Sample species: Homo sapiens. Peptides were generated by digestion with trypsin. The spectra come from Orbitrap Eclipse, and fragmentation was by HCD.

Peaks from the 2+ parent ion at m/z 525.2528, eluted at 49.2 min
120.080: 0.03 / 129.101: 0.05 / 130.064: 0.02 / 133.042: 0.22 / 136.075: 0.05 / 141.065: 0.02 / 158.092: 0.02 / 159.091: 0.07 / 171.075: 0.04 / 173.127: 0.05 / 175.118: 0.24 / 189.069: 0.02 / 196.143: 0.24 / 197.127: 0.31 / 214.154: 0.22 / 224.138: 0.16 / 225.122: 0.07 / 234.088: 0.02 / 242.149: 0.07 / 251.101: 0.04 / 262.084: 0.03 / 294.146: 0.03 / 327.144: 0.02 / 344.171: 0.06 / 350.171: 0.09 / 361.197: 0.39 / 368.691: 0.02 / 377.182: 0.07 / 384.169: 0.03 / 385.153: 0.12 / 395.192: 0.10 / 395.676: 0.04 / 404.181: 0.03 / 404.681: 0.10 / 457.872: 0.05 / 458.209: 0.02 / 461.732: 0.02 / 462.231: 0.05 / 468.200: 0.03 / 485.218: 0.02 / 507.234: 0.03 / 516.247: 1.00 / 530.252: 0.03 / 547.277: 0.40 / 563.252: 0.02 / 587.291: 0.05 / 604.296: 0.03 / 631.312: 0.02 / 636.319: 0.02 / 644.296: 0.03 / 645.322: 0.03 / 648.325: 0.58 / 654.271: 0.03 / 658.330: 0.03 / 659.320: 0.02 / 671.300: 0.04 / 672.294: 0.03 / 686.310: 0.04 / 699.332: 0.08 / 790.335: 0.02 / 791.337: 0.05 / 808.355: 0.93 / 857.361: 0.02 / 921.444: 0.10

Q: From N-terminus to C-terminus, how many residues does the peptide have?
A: Length: 7 residues.

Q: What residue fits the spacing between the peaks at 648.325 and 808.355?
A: The gap is 160.030, which matches cysteine (C) with carbamidomethylation, residue mass 160.031.

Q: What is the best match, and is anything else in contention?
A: QLC(cam)TWWR [99%]

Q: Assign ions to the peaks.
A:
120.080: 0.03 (unknown) / 129.101: 0.05 (unknown) / 130.064: 0.02 (unknown) / 133.042: 0.22 (immonium C(cam)) / 136.075: 0.05 (unknown) / 141.065: 0.02 (unknown) / 158.092: 0.02 (y1-17) / 159.091: 0.07 (immonium W) / 171.075: 0.04 (unknown) / 173.127: 0.05 (unknown) / 175.118: 0.24 (y1) / 189.069: 0.02 (unknown) / 196.143: 0.24 (unknown) / 197.127: 0.31 (unknown) / 214.154: 0.22 (a2) / 224.138: 0.16 (b2-18) / 225.122: 0.07 (b2-17) / 234.088: 0.02 (int(C(cam)T-28)) / 242.149: 0.07 (b2) / 251.101: 0.04 (unknown) / 262.084: 0.03 (int(C(cam)T)) / 294.146: 0.03 (unknown) / 327.144: 0.02 (unknown) / 344.171: 0.06 (y2-17) / 350.171: 0.09 (unknown) / 361.197: 0.39 (y2) / 368.691: 0.02 (unknown) / 377.182: 0.07 (unknown) / 384.169: 0.03 (b3-18) / 385.153: 0.12 (b3-17) / 395.192: 0.10 (unknown) / 395.676: 0.04 (y5-18(2+)) / 404.181: 0.03 (unknown) / 404.681: 0.10 (y5(2+)) / 457.872: 0.05 (unknown) / 458.209: 0.02 (unknown) / 461.732: 0.02 (unknown) / 462.231: 0.05 (unknown) / 468.200: 0.03 (unknown) / 485.218: 0.02 (b4-18) / 507.234: 0.03 (unknown) / 516.247: 1.00 (precursor-18(2+)) / 530.252: 0.03 (y3-17) / 547.277: 0.40 (y3) / 563.252: 0.02 (unknown) / 587.291: 0.05 (unknown) / 604.296: 0.03 (unknown) / 631.312: 0.02 (unknown) / 636.319: 0.02 (unknown) / 644.296: 0.03 (unknown) / 645.322: 0.03 (unknown) / 648.325: 0.58 (y4) / 654.271: 0.03 (unknown) / 658.330: 0.03 (unknown) / 659.320: 0.02 (unknown) / 671.300: 0.04 (b5-18) / 672.294: 0.03 (unknown) / 686.310: 0.04 (unknown) / 699.332: 0.08 (unknown) / 790.335: 0.02 (unknown) / 791.337: 0.05 (unknown) / 808.355: 0.93 (y5) / 857.361: 0.02 (unknown) / 921.444: 0.10 (y6)

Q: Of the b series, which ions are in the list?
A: b2.

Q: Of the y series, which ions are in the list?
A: y1, y2, y3, y4, y5 and y6.

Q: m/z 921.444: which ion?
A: mz=921.444; ion=y6; description=the last 6 residues (LCTWWR), charge 1+

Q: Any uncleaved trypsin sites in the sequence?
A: No missed cleavages.